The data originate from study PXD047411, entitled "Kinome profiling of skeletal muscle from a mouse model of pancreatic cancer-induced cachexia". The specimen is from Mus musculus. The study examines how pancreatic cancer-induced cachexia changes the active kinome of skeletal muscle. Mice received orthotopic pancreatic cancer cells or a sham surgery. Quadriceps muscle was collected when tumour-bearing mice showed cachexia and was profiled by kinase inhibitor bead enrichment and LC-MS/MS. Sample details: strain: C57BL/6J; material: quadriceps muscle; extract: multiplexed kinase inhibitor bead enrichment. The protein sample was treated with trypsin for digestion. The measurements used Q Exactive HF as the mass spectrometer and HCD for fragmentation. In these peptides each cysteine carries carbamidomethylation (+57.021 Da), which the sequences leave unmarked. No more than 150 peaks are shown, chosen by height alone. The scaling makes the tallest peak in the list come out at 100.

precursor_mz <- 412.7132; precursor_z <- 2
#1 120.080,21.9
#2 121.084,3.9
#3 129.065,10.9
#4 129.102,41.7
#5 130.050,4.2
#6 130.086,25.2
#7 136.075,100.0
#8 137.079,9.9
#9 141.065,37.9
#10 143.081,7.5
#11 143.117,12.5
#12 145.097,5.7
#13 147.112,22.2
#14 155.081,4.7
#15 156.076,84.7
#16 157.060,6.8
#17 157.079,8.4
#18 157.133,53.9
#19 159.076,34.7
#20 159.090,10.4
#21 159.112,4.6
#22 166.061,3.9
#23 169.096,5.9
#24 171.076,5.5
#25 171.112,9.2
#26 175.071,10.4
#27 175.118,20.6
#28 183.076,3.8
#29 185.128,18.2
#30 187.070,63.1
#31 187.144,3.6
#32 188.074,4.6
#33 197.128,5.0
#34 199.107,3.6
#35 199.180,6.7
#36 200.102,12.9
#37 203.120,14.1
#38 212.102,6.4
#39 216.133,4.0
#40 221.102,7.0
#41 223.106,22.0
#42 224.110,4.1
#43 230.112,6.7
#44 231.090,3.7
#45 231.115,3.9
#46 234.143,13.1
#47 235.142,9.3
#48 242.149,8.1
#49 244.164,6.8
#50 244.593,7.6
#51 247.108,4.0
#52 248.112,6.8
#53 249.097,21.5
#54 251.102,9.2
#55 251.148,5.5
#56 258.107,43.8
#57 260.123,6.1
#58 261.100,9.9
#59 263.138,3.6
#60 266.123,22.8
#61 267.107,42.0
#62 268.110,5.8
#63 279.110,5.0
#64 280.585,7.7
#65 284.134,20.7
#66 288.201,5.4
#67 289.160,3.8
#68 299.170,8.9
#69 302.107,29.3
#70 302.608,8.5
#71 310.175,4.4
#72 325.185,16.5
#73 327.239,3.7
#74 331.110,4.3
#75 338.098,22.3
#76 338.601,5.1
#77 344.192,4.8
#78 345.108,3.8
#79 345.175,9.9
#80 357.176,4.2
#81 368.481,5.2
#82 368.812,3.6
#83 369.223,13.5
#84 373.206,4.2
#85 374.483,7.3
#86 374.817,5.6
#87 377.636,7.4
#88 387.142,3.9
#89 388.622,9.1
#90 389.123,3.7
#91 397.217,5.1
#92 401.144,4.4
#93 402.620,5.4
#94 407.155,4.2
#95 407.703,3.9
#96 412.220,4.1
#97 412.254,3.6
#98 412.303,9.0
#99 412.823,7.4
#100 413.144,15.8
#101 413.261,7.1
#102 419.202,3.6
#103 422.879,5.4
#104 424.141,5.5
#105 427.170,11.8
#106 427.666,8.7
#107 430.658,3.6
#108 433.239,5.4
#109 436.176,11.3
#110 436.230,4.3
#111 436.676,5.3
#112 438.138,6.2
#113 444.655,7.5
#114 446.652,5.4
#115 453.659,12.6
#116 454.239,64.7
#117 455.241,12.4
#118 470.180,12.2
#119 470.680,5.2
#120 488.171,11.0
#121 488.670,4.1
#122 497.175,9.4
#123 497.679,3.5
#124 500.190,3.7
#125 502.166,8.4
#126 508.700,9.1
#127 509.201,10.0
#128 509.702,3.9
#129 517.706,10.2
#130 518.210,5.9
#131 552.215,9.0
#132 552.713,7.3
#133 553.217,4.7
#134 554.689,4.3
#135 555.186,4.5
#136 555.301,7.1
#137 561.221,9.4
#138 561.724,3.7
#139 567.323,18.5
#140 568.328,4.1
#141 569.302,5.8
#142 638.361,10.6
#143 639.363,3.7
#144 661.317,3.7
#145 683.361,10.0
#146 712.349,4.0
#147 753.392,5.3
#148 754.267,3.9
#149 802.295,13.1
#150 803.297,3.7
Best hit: ADAIGIQH - 0.99
Modified residues: none
Mass error: -8.4 ppm
Bonds covered: 7 of 7
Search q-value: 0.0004
From protein: Nebulin (Neb, A0A571BF58)
Peptide ends: one end was not made by the enzyme
Explained peaks:
ion	m/z
y1	156.076
y1 M+1	157.079
a2	159.076
b2	187.070
b2 M+1	188.074
a3	230.112
int(AIG)	242.149
b3	258.107
y2-H2O	266.123
y2-NH3	267.107
y2-NH3 M+1	268.110
y2	284.134
int(GIQ)	299.170
int(DAIG)	357.176
y3	397.217
int(IGIQ)	412.254
y4-H2O	436.230
y4	454.239
y4 M+1	455.241
y5	567.323
y5 M+1	568.328
y6	638.361
y6 M+1	639.363
y7	753.392